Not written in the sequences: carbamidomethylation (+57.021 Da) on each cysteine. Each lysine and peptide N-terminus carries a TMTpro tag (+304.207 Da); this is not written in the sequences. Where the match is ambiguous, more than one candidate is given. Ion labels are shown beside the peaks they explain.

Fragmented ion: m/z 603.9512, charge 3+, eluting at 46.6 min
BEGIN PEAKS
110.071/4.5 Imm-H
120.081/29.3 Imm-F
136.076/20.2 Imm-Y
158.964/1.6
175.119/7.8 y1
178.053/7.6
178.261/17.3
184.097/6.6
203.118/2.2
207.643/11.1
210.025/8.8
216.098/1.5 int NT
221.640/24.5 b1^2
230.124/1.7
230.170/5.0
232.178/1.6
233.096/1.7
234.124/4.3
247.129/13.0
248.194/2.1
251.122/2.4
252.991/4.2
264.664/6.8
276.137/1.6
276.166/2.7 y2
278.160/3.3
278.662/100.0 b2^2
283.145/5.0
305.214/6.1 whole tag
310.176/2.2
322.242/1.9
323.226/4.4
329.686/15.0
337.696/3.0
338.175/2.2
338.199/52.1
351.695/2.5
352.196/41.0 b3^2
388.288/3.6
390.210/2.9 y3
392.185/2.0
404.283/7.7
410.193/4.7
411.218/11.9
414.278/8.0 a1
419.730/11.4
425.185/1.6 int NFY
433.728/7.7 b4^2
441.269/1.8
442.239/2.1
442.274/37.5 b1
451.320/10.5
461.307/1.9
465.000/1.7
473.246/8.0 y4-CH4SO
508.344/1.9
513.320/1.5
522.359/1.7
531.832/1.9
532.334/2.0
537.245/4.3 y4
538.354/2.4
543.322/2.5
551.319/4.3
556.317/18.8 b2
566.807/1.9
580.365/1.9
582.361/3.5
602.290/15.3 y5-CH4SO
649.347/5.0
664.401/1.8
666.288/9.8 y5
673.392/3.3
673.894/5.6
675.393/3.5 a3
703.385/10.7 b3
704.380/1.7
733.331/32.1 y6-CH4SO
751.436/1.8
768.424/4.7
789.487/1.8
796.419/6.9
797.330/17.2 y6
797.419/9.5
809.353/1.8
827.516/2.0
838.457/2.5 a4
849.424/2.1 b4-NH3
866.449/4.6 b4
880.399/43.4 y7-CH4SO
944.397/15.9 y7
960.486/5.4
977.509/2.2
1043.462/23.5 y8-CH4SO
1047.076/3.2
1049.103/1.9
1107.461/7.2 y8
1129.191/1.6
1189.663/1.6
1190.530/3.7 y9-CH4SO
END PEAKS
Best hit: HNFYFMEM(+15.99)NTR
ID confidence: firm
Modified residues: oxidation on M8 | Molecular formula: C74[13C]7H117N19[15N]2O22S2 | Theoretical neutral mass: 1808.8299 Da | Matched intensity: 61% | Source protein: Methylcrotonoyl-CoA carboxylase subunit alpha, mitochondrial (Mccc1, Q99MR8)

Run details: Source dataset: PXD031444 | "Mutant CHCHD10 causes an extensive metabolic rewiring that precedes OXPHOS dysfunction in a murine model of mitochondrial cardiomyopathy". Sample: Mus musculus. The proteins underwent trypsin digestion. Data were collected with HCD fragmentation on Orbitrap Fusion Lumos.